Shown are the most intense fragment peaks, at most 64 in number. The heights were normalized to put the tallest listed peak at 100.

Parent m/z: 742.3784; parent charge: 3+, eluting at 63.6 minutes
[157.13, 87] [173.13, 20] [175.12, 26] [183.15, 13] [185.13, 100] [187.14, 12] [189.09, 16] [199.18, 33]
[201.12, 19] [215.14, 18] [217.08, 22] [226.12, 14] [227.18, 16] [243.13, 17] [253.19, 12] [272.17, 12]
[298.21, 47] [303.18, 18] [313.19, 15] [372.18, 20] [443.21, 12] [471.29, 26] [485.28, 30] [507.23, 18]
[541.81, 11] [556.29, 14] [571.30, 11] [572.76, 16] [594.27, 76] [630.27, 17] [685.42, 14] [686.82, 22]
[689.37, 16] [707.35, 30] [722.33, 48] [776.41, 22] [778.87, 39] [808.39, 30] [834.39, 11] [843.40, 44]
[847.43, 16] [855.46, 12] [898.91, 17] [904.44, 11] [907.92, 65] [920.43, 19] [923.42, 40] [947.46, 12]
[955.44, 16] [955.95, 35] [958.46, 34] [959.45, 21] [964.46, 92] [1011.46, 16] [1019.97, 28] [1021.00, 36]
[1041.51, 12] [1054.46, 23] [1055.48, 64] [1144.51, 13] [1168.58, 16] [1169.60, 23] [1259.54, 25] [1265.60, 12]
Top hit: ALILEEIAIDCHNKETEQR (prob. 99%)
Theoretical neutral mass: 2224.1158 Da
Precursor mass error: -1.1 ppm
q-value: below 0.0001
From protein: Amyloid protein-binding protein 2 (APPBP2, Q92624)
Protein positions: 383-401
Order taken from the database: A1-L2, H12-E17
Fragment assignments:
185.13: b2
964.46: y16²⁺
157.13: a2
907.92: y15²⁺
722.33: y12²⁺
298.21: b3
843.40: y14²⁺
778.87: y13²⁺
1021.00: y17²⁺
955.95: y16-NH3²⁺
199.18: int(LI-CO)
175.12: y1
1259.54: y10
686.82: y11²⁺
372.18: int(LEE)
215.14: int(LE-CO)
303.18: y2
630.27: y10²⁺
898.91: y15-H2O²⁺
243.13: int(LE)
227.18: int(LI)
572.76: y9²⁺
1144.51: y9
443.21: int(EEIA)
1041.51: y8
834.39: y14-H2O²⁺
Probable co-eluting peptide: IAQATDRSDPLMDTLSSMNR (3+, m/z 741.36): b3 313.19, y4 507.23, y5 594.27, y6 707.35, y7 808.39, y8 923.42, b9 958.46, y9 1054.46

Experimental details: The sample originates from Homo sapiens. The sample: strain: HEK293; material: cell lysate; extract: GFP-Trap affinity pull-down. The proteins underwent trypsin digestion. Setup: Q Exactive HF-X, HCD.